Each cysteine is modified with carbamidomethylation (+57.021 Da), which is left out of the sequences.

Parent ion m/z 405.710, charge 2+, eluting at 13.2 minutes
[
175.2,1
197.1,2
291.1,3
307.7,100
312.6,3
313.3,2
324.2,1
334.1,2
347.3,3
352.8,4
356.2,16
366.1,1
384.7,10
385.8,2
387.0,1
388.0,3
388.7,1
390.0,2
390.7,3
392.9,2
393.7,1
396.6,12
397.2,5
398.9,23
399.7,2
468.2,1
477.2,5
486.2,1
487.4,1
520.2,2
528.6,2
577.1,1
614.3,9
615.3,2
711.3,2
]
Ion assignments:
* 291.1 = y(3)+
* 477.2 = y(5)+
* 614.3 = y(6)+
* 307.7 = y(6)++
* 356.2 = y(7)++
* 197.1 = b(2)+
* 520.2 = b(5)+
* 347.3 = y(7)-H2O++
* 396.6 = precursor-H2O++
* 615.3 = y(6)+ M+1
Assignment: VPHGESGK
Confidence in the match: 95%
Modified residues: none; Elemental formula: C34H55N11O12; Calculated mass: 809.4032 Da; Bonds covered: 4 of 7; Taxon: Mycobacterium tuberculosis; Observed mass: 809.405 Da; Order not fixed by the main ion series: G4-E5, S6-K8

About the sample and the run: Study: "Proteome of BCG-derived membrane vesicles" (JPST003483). The sample was obtained from Mycobacterium tuberculosis variant bovis BCG. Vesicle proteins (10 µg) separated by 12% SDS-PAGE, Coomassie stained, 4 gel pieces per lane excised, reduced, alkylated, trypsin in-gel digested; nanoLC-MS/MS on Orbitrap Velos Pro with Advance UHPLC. Conditions of this sample: strain: BCG; material: membrane vesicles; extract: SDS-PAGE in-gel tryptic digest. The protease used was trypsin. Spectra from LTQ Orbitrap Velos Pro. Fragment m/z values are accurate only to about 0.5.